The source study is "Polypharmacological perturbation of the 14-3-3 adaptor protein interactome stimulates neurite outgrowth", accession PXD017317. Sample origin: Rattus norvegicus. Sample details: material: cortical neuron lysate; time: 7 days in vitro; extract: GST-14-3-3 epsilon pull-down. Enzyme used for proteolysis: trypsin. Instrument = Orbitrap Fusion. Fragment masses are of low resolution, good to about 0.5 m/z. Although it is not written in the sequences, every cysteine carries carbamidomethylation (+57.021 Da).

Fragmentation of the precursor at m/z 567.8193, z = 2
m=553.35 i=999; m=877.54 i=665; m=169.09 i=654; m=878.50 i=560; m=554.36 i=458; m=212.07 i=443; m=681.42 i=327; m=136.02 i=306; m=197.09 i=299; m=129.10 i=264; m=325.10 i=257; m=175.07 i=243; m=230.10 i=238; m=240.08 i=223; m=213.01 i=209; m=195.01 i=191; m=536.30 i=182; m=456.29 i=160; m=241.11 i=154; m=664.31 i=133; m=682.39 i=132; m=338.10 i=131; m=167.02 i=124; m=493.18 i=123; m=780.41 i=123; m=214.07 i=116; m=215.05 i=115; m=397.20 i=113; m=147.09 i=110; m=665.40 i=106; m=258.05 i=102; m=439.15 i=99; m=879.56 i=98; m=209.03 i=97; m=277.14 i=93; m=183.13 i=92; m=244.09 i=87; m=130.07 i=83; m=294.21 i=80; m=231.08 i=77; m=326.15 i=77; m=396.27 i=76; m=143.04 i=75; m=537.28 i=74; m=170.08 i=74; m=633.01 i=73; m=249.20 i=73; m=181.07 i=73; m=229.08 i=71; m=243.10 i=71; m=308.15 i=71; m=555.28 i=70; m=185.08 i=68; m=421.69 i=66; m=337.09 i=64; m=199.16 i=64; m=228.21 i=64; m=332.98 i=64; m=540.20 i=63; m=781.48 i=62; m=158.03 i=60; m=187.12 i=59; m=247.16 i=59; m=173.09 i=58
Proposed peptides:
1) QEPVQPPLAR: very strong
Elemental formula: C50H83N15O15 | Error: +4.2 ppm | Bonds covered: 6 of 9 | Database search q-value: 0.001 | Taxon: Rattus norvegicus | Measured neutral mass: 1133.624 Da | Stretches of unproven order: Q1-E2, P7-A9
Annotation: 175.07 -> y1, 456.29 -> y4, 553.35 -> y5, 277.14 -> y5^2+, 681.42 -> y6, 780.41 -> y7, 877.54 -> y8, 258.05 -> b2, 158.03 -> y1-NH3, 228.21 -> y2-H2O, 229.08 -> y2-NH3, 536.30 -> y5-NH3, 240.08 -> b2-H2O, 337.09 -> b3-H2O, 338.10 -> b3-NH3, 230.10 -> a2, 537.28 -> y5-NH3 iso1, 554.36 -> y5 iso1, 682.39 -> y6 iso1, 781.48 -> y7 iso1